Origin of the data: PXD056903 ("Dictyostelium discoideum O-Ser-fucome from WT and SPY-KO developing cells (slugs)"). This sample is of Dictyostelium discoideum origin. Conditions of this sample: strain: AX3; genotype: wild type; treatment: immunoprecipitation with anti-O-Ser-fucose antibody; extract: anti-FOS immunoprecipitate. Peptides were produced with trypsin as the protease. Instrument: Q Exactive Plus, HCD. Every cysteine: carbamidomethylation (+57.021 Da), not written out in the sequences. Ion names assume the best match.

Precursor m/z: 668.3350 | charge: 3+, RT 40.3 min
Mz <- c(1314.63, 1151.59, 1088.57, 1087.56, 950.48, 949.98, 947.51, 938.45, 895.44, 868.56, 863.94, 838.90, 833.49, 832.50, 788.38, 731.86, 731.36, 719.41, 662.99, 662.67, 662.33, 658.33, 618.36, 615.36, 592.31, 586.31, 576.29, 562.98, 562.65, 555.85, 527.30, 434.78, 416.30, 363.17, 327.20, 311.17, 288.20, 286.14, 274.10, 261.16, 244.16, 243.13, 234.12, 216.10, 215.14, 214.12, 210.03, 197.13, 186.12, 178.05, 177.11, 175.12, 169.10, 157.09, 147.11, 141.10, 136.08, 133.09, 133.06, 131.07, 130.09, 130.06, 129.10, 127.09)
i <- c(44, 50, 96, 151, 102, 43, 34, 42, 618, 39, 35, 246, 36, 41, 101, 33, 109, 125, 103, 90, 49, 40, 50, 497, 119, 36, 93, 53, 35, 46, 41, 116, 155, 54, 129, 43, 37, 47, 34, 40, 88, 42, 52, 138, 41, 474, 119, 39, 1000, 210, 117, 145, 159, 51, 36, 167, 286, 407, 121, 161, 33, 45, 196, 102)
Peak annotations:
136.08: immonium Y
175.12: y1
186.12: a2
197.13: LT-H2O internal
214.12: b2
215.14: LT internal
216.10: TN internal
288.20: y2
327.20: b3
363.17: TNF internal
416.30: y3
576.29: y10 2+
618.36: y5
662.33: parent-H2O 3+
662.67: parent-NH3 3+
719.41: y6
731.36: y12 2+
788.38: y13 2+
832.50: y7
838.90: y14 2+
895.44: y15 2+
947.51: y8
1151.59: y10
1314.63: y11
Best candidate: NVLTNFYGM[Oxidation]DLTSDKLR, 99%
Modifications: oxidation on M9 | Error: +0.1 ppm | Intensity explained: 51% | Cleavages seen: 13 of 16 | From protein: Small ribosomal subunit protein eS1 (rps3a, Q54ZW5) | Location: 94-110 | Species: Dictyostelium discoideum | Neutral mass: 2001.983 Da | Order not fixed by the main ion series: N1-V2, G8-M9, S13-D14